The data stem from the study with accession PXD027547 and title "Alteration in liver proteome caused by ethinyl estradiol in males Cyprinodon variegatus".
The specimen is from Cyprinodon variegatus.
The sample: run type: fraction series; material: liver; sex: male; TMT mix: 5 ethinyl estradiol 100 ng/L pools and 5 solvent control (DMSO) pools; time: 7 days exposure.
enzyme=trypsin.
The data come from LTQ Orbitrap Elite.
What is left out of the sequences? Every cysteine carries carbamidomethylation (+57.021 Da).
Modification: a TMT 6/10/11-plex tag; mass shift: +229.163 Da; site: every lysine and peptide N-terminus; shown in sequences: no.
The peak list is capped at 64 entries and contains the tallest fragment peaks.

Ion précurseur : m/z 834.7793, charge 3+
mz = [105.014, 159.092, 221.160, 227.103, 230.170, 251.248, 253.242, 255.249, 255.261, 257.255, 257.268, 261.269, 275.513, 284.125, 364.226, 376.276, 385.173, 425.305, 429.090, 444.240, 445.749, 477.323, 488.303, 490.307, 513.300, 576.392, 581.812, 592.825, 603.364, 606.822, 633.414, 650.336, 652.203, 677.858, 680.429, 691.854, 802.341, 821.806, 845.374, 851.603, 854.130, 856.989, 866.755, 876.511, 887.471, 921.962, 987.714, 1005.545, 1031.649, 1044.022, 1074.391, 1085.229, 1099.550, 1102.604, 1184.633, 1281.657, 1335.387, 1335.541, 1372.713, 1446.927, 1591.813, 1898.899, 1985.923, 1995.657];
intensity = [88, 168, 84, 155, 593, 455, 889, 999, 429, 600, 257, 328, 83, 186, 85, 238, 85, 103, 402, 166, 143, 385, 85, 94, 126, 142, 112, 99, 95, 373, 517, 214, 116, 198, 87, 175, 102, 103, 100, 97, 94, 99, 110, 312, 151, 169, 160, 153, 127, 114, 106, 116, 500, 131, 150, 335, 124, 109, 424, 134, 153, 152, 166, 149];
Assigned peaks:
376.276 y1 +K
477.323 y2 +T
576.392 y3 +V
633.414 y4 +G
876.511 y6 +GW
1005.545 y7 +E
1102.604 y8 +P
1099.550 b8
606.822 b9^2 +L
650.336 b10^2 +S
513.300 b3-NH3
1281.657 b10-H2O
691.854 b11-H2O^2
284.125 int(PEG)
385.173 int(TPEG)
159.092 immonium W
230.170 cleaved tag
Candidate: SGRPQCPSLSTPEGWGVTK, secure, 99%
Formula: C103[13C]8H178N28[15N]2O33S | Error: +2.3 ppm | Backbone bonds with an ion: 10 of 18 | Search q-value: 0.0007 | Observed mass: 2501.316 Da | Cleavage: one end was not made by the enzyme